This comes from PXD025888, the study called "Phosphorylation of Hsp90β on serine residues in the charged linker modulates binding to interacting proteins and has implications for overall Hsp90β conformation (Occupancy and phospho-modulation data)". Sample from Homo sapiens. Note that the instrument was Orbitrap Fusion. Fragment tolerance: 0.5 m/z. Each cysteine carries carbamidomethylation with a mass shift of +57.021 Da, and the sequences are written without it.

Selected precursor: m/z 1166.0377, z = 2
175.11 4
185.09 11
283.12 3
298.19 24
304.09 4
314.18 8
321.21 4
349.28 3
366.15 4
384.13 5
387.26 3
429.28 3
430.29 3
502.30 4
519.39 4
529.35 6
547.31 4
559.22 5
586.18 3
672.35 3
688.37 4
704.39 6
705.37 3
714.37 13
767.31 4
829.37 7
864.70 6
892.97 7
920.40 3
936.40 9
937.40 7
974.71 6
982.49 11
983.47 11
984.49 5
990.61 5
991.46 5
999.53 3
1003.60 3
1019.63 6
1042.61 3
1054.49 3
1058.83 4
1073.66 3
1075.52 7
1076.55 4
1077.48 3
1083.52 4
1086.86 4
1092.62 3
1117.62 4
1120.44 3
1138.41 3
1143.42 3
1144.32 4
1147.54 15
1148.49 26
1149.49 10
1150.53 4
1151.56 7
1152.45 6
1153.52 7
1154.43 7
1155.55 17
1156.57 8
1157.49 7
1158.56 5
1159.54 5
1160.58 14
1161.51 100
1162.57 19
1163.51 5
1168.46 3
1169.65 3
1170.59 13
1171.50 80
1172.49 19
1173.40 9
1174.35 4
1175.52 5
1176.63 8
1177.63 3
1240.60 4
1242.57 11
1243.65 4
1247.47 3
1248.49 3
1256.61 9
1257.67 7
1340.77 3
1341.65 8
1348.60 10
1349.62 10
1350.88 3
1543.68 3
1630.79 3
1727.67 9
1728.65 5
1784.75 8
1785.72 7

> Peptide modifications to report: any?
Yes (a heavy SILAC label on K22 and a heavy SILAC label on R23).

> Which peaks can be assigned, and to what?
185.09 y1; 304.09 y2-NH3; 321.21 y2; 366.15 b5-H2O; 384.13 b5; 529.35 b6-H2O; 547.31 b6; 586.18 b7-H2O; 767.31 y6; 892.97 y17(2+); 983.47 y8; 984.49 y8 iso1; 1054.49 y9; 1138.41 y10-NH3; 1148.49 a13; 1155.55 y10; 1156.57 y10 iso1; 1176.63 b13; 1177.63 b13 iso1; 1242.57 y11; 1243.65 y11 iso1; 1341.65 y12; 1348.60 b15; 1349.62 b15 iso1; 1543.68 y14; 1630.79 y15; 1727.67 y16; 1728.65 y16 iso1; 1784.75 y17; 1785.72 y17 iso1

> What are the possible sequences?
1) TGGPAYGPSSDVSTASETESEK(+8)R(+10) 0.99

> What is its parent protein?
RNA-binding protein FXR2 (FXR2, P51116), residues 438 to 460.